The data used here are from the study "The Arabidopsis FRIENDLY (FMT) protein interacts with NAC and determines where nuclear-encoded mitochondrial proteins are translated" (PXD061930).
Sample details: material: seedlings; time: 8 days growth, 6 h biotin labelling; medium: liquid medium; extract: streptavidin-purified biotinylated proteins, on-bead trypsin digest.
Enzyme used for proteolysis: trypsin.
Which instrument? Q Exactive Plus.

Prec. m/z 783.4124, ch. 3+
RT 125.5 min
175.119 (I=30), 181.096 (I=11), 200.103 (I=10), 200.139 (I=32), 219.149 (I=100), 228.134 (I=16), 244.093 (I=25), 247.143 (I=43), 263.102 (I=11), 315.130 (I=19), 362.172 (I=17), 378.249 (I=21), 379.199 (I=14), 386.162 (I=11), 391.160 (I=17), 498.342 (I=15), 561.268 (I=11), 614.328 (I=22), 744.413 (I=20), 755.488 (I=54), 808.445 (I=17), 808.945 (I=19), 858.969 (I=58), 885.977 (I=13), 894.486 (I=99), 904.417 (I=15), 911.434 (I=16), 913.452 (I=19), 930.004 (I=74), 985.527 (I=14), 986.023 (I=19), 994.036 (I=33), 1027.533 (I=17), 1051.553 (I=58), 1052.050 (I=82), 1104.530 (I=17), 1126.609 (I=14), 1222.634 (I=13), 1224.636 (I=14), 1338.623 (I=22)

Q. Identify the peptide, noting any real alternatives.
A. VFDQAATQEEVFLDTRPLIR
How sure: 0.99

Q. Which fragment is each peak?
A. y1 (175.119) | y4 (498.342) | y6 (755.488) | y6++ (378.249) | y12++ (744.413) | y13++ (808.445) | y14++ (858.969) | y15++ (894.486) | y16++ (930.004) | y17++ (994.036) | y18++ (1051.553) | b2 (247.143) | b3 (362.172) | b5 (561.268) | y15-NH3++ (885.977) | y17-NH3++ (985.527) | a2 (219.149) | internal QA (200.103) | internal DQ (244.093) | internal FD (263.102) | internal DQA (315.130) | internal FDQ (391.160) | y13++ isotope (808.945) | y17-NH3++ isotope (986.023) | y18++ isotope (1052.050)

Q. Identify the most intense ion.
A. m/z 219.149 represents a2, namely the first 2 residues (VF), charge 1+, minus CO.

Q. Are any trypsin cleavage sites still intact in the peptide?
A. No missed sites.